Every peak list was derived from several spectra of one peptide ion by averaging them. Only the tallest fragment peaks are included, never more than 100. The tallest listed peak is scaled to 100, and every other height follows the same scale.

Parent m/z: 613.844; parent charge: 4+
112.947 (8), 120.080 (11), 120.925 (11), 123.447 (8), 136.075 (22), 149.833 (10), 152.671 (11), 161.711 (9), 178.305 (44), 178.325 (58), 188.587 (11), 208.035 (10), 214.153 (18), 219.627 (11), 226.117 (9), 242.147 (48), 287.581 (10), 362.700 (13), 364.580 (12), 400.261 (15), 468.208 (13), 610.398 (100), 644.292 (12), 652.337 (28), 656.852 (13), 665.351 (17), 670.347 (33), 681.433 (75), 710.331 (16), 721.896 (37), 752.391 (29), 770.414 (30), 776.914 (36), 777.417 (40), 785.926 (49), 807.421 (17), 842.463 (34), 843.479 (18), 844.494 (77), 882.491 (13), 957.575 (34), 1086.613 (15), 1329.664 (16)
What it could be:
  LQINSNVLQIENELYAPIRPK, 0.99
Elemental formula: C110H182N30O33
Calculated mass: 2451.3486 Da
Explained intensity: 66%
Bond coverage: 12 of 20
Protein's organism: Escherichia coli
Residues the ladder does not order: L1-Q2, I3-N6, E11-N12, P17-I18, R19-K21
Peak annotations: imm(Y) = 136.08 | a2 = 214.15 | b2 = 242.15 | y3 = 400.26 | y5 = 610.40 | b6-H2O = 652.34 | y11-NH3 2+ = 656.85 | y11 2+ = 665.35 | b6 = 670.35 | y6 = 681.43 | y12 2+ = 721.90 | b7-NH3 = 752.39 | y13-H2O 2+ = 776.91 | y13-NH3 2+ = 777.42 | y13 2+ = 785.93 | y14 2+ = 842.46 | y7 = 844.49 | b8 = 882.49 | y8 = 957.58 | y9 = 1086.61

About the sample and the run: The sample was sourced from Escherichia coli. The peptide ions were fragmented by HCD.